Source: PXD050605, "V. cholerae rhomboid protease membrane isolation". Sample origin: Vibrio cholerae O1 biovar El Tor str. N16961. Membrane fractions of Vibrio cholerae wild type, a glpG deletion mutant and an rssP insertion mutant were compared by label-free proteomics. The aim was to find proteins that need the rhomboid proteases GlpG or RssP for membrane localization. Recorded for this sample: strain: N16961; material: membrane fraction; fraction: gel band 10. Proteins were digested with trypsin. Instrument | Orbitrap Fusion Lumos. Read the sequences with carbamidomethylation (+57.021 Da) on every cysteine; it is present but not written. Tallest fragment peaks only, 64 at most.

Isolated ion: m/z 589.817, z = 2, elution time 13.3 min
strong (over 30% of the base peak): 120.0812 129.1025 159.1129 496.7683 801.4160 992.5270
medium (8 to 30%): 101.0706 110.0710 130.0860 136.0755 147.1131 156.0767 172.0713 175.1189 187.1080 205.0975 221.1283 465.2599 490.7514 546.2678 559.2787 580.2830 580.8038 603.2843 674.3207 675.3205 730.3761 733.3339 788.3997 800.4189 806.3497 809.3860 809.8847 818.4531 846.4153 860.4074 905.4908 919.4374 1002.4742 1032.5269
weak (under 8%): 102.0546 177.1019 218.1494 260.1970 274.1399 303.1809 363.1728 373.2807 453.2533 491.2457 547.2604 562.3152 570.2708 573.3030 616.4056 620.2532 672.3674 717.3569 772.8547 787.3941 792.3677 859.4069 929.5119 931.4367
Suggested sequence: SVSSSDKDILK
Confidence in the match: secure
Modified residues: none | Monoisotopic mass: 1177.6190 Da | Cleavages seen: 7 of 10
What each peak is:
y_1: 147.1131
y_2: 260.1970
y_3: 373.2807
y_5: 616.4056
y_7: 818.4531
y_8: 905.4908
y_8(2+): 453.2533
y_9: 992.5270
y_9(2+): 496.7683
b_2: 187.1080
b_3: 274.1399
b_8: 806.3497
b_9: 919.4374
b_10: 1032.5269
y_1-18: 129.1025
y_1-17: 130.0860
a_2: 159.1129
p-18(2+): 580.8038